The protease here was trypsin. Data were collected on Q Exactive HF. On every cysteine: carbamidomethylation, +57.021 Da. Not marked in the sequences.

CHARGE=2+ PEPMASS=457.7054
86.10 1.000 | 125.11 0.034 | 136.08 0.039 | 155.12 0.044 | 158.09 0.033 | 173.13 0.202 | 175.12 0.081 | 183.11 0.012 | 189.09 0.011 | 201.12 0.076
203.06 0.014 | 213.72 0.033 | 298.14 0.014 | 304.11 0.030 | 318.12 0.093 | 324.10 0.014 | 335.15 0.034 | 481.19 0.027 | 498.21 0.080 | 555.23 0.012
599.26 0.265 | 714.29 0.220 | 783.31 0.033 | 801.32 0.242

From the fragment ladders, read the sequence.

At charge 2+, a precursor m/z of 457.7054 gives a neutral mass of 913.396 Da.

Starting from water plus a proton (19.018), the y series reads from the C-terminus:
y1 175.12: +156.10 = R
y2 335.15: +160.03 = C(+57.02)
y3 498.21: +163.06 = Y
y4 599.26: +101.05 = T
y5 714.29: +115.03 = D
y6 801.32: +87.03 = S
From the last y ion to the intact peptide (MH+): 113.08 = L/I

Peptide: LSDTYCR | calculated mass: 913.396 Da. The masses do not tell L from I, so that choice is not read from the ladders.

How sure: 99%
Fragment ions: L/I immonium = 86.10, Y immonium = 136.08, y1-NH3 = 158.09, a2 = 173.13, y1 = 175.12, b2-H2O = 183.11, b2 = 201.12, SD internal = 203.06, b3-H2O = 298.14, SDT internal = 304.11, y2-NH3 = 318.12, YC internal = 324.10, y2 = 335.15, y3-NH3 = 481.19, y3 = 498.21, y4 = 599.26, y5 = 714.29, y6-H2O = 783.31, y6 = 801.32